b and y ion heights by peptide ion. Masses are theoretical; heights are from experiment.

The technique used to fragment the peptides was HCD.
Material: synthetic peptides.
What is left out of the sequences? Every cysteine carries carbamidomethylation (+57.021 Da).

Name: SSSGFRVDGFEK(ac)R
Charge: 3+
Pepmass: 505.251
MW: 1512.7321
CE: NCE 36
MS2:
175.071,13% b2
175.119,12% y1
311.171,2% y4²⁺
345.224,22% y2
474.267,11% y3
524.780,4% y8²⁺
598.315,9% y9²⁺
621.336,3% y4
626.825,37% y10²⁺
670.341,100% y11²⁺
678.357,25% y5
713.857,22% y12²⁺
793.384,13% y6
892.452,10% y7

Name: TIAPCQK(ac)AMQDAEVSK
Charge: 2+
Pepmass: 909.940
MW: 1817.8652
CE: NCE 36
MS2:
147.113,25% y1
215.139,100% b2
234.145,98% y2
333.213,55% y3
462.256,28% y4
533.293,51% y5
648.320,26% y6
718.829,7% y12²⁺
767.355,39% y13²⁺
776.378,26% y7
907.419,53% y8
978.456,68% y9
1148.562,38% y10
1276.620,9% y11
1436.651,21% y12
1533.704,8% y13

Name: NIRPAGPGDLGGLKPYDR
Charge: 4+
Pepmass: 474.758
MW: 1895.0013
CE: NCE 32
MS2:
175.119,28% y1
228.134,6% b2
275.635,9% y4²⁺
290.146,3% y2
339.682,7% y5²⁺
382.214,3% b8²⁺
384.235,8% b3
396.224,1% y6²⁺
424.735,7% y7²⁺
429.895,36% y12³⁺
448.902,1% y13³⁺
453.246,57% y8²⁺
509.788,42% y9²⁺
550.262,100% y4
552.325,5% b5
556.965,34% y16³⁺
567.301,17% y10²⁺
594.660,12% y17³⁺
595.812,60% y11²⁺
609.347,40% b6
644.338,22% y12²⁺
672.849,9% y13²⁺
678.357,19% y5
708.367,1% y14²⁺
756.894,4% y15²⁺
791.441,5% y6
848.462,5% y7
878.448,12% b9
905.484,16% y8
991.532,4% b10
1018.568,2% y9

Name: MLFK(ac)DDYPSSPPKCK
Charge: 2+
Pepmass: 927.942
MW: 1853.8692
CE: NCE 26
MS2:
245.132,27% b2
307.143,8% y2
562.306,9% b4
629.344,98% y5
677.333,12% b5
716.376,11% y6
732.345,26% y12²⁺
792.360,20% b6
803.408,6% y7
805.880,94% y13²⁺
862.422,9% y14²⁺
900.461,100% y8
955.423,26% b7
1063.524,45% y9
1178.551,21% y10
1226.540,9% b10
1293.578,58% y11
1463.683,26% y12
1610.752,10% y13

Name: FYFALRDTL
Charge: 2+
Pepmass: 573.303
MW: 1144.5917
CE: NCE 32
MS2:
132.102,1% y1
311.139,19% b2
418.237,1% y7²⁺
458.207,4% b3
504.278,6% y4
617.362,14% y5
688.399,37% y6
798.430,1% b6
835.467,100% y7
913.457,2% b7
998.531,14% y8

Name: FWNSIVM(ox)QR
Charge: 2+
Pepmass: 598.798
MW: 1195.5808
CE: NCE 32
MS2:
175.119,32% y1
303.178,9% y2
334.155,58% b2
448.198,9% b3
450.213,17% y3
525.263,1% y8²⁺
535.230,4% b4
549.281,49% y4
662.365,20% y5
749.397,42% y6
863.440,100% y7
1049.520,5% y8

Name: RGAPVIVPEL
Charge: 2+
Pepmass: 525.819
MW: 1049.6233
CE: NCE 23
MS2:
132.102,2% y1
261.145,1% y2
347.224,4% b7²⁺
358.197,81% y3
395.750,1% b8²⁺
457.266,5% y4
481.288,2% b5
594.372,12% b6
693.441,100% b7
919.536,5% b9

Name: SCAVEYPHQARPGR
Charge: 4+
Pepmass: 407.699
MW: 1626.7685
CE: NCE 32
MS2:
175.119,4% y1
248.070,12% b2
274.488,4% y7³⁺
278.669,2% y5²⁺
306.839,13% y8³⁺
319.107,4% b3
329.193,8% y3
342.699,7% y6²⁺
361.193,4% y9³⁺
411.228,28% y7²⁺
437.230,3% y11³⁺
459.754,100% y8²⁺
541.286,49% y9²⁺
556.331,3% y5
605.807,72% y10²⁺
655.342,12% y11²⁺
684.390,4% y6
690.860,2% y12²⁺
821.449,2% y7
918.502,1% y8

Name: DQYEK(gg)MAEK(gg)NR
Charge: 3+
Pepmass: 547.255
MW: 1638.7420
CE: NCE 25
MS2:
175.119,2% y1
244.093,38% b2
289.162,6% y2
330.675,2% y4²⁺
366.193,8% y5²⁺
407.156,3% b3
431.714,6% y6²⁺
531.300,11% y3
552.783,23% y7²⁺
617.304,17% y8²⁺
660.342,19% y4
698.836,100% y9²⁺
731.379,16% y5
762.865,3% y10²⁺
778.337,5% b5
862.420,10% y6
909.377,2% b6
1104.558,2% y7

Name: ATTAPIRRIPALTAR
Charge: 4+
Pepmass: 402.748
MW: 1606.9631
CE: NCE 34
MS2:
173.092,12% b2
175.119,26% y1
246.156,2% y2
314.692,4% y6²⁺
347.204,6% y3
421.938,13% y11³⁺
445.617,23% y12³⁺
449.285,2% y8²⁺
460.288,6% y4
479.300,100% y13³⁺
512.983,61% y14³⁺
531.325,5% y5
628.378,16% y6
631.391,2% b12²⁺
632.404,5% y11²⁺
667.923,3% y12²⁺
681.914,1% b13²⁺
741.462,3% y7

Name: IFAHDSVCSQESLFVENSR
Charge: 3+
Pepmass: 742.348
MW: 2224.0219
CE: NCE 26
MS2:
175.119,2% y1
261.160,4% b2
262.151,3% y2
376.194,18% y3
432.732,3% y7²⁺
465.711,4% b8²⁺
469.256,2% b4
505.237,39% y4
509.227,5% b9²⁺
573.256,10% b10²⁺
584.283,3% b5
604.305,53% y5
637.777,19% b11²⁺
671.315,3% b6
681.293,16% b12²⁺
728.330,2% y12²⁺
737.835,4% b13²⁺
751.373,100% y6
770.383,18% b7
811.369,4% b14²⁺
864.457,23% y7
930.414,18% b8
951.489,39% y8
982.942,1% y17²⁺
1017.446,6% b9
1080.532,17% y9
1145.504,5% b10
1274.547,3% b11
1295.623,2% y11
1361.579,4% b12
1474.663,2% b13